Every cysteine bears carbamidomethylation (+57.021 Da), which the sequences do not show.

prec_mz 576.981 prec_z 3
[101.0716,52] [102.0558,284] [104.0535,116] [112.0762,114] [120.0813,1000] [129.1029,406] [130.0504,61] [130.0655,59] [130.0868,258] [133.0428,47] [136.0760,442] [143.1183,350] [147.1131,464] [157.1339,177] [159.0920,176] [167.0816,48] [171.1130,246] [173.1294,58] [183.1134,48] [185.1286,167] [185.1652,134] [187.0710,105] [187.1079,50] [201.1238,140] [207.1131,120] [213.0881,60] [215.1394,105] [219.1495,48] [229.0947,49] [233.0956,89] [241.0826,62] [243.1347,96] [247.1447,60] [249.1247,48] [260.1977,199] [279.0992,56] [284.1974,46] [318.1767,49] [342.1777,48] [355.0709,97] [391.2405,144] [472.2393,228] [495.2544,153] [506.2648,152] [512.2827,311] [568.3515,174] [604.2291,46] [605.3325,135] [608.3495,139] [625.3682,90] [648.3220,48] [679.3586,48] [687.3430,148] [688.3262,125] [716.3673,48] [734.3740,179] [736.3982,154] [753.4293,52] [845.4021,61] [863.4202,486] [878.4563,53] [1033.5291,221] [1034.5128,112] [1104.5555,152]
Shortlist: {"LAVNNIAGIEEVN(deam)MIK": "confident, 99%"}
Formula: C75H129N19O25S; Monoisotopic mass: 1727.9128 Da; Backbone bonds with an ion: 13 of 15; Organism: Homo sapiens; Precursor neutral mass: 1727.921 Da; Order taken from the database: L1-A2
Peak annotations:
[101.0716,52] [none] [102.0558,284] [immonium E] [104.0535,116] [immonium M] [112.0762,114] [none] [120.0813,1000] [none] [129.1029,406] [y1-H2O] [130.0504,61] [none] [130.0655,59] [none] [130.0868,258] [y1-NH3] [133.0428,47] [none] [136.0760,442] [none] [143.1183,350] [int. AV-CO] [147.1131,464] [y1] [157.1339,177] [a2] [159.0920,176] [none] [167.0816,48] [none] [171.1130,246] [int. AV] [173.1294,58] [none] [183.1134,48] [none] [185.1286,167] [b2] [185.1652,134] [none] [187.0710,105] [none] [187.1079,50] [none] [201.1238,140] [none] [207.1131,120] [none] [213.0881,60] [none] [215.1394,105] [int. IE-CO] [219.1495,48] [none] [229.0947,49] [int. NN] [233.0956,89] [none] [241.0826,62] [none] [243.1347,96] [int. IE] [247.1447,60] [none] [249.1247,48] [none] [260.1977,199] [y2] [279.0992,56] [none] [284.1974,46] [b3] [318.1767,49] [none] [342.1777,48] [int. NNI] [355.0709,97] [none] [391.2405,144] [y3] [472.2393,228] [none] [495.2544,153] [b5-NH3] [506.2648,152] [y4] [512.2827,311] [b5] [568.3515,174] [none] [604.2291,46] [none] [605.3325,135] [y5] [608.3495,139] [none] [625.3682,90] [b6] [648.3220,48] [none] [679.3586,48] [none] [687.3430,148] [none] [688.3262,125] [none] [716.3673,48] [y6-H2O] [734.3740,179] [y6] [736.3982,154] [b8-NH3] [753.4293,52] [b8] [845.4021,61] [y7-H2O] [863.4202,486] [y7] [878.4563,53] [none] [1033.5291,221] [y9] [1034.5128,112] [none] [1104.5555,152] [y10]

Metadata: Organism: Homo sapiens. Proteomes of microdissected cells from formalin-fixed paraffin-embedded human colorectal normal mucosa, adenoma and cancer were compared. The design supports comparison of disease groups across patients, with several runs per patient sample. Sample conditions: material: colorectal tissue, microdissected cells (FFPE); clinical group: adenoma. Proteolysis was carried out with trypsin. Peptide fragmentation: HCD.